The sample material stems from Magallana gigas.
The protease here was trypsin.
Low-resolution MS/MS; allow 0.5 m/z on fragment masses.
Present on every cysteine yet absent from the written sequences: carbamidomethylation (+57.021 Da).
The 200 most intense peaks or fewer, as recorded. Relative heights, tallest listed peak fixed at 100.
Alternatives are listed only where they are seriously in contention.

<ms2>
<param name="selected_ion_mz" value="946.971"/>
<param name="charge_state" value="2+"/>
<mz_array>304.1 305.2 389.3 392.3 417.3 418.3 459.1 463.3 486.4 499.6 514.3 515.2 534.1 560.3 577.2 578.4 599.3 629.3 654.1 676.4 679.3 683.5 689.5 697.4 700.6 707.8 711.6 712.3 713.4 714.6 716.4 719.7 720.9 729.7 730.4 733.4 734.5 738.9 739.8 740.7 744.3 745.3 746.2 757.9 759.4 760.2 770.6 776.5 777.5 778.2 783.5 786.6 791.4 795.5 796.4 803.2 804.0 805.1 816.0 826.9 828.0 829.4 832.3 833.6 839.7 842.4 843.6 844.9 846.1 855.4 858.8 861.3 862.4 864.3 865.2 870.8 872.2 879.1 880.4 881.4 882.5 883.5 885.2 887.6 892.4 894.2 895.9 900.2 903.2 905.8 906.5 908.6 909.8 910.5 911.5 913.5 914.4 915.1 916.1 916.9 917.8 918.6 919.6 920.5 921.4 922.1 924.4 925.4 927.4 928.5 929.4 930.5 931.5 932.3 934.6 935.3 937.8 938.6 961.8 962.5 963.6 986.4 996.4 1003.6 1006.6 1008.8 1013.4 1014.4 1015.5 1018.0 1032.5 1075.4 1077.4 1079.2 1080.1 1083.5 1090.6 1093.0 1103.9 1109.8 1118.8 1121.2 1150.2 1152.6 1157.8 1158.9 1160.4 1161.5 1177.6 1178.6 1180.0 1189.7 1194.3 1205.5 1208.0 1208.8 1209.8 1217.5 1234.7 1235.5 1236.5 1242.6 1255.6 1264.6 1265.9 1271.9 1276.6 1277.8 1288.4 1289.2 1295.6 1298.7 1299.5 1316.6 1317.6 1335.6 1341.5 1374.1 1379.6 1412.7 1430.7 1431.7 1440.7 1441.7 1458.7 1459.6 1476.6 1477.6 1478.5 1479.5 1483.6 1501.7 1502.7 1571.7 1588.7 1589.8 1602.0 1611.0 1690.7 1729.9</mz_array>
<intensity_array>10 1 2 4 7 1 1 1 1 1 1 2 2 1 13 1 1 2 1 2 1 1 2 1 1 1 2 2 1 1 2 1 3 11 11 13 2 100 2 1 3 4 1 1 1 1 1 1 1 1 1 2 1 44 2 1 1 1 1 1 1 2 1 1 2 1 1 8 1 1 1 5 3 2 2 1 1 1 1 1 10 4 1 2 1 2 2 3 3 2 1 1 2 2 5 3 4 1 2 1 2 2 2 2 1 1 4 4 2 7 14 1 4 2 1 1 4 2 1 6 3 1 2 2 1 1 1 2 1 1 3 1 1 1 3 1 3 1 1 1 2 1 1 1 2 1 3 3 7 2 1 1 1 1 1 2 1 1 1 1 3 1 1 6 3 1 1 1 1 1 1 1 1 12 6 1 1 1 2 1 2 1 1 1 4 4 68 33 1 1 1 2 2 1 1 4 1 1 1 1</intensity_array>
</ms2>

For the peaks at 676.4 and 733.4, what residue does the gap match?
Measured gap 57.0 versus residue mass 57.0: a match to glycine (G).

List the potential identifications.
GFVIPDSSQTQGVNASTGK
Estimated probability: 99%

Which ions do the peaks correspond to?
738.9 y15++; 1476.6 y15; 795.5 y16++; 1477.6 y15 13C; 577.2 y6; 733.4 y8; 1316.6 b13; 729.7 y15-H2O++; 304.1 b3; 844.9 y17++; 1177.6 y12; 417.3 b4; 1264.6 y13; 1317.6 b13 13C; 962.5 y10; 1589.8 y16; 392.3 y4; 1458.7 y15-H2O; 931.5 b9; 914.4 b9-NH3; 1032.5 b10; 1090.6 y11; 963.6 y10 13C; 913.5 b9-H2O; 389.3 a4; 676.4 y7; 1501.7 b15; 734.5 y8 13C; 1502.7 b15 13C; 1178.6 y12 13C; 932.3 b9 13C; 578.4 y6 13C; 418.3 b4 13C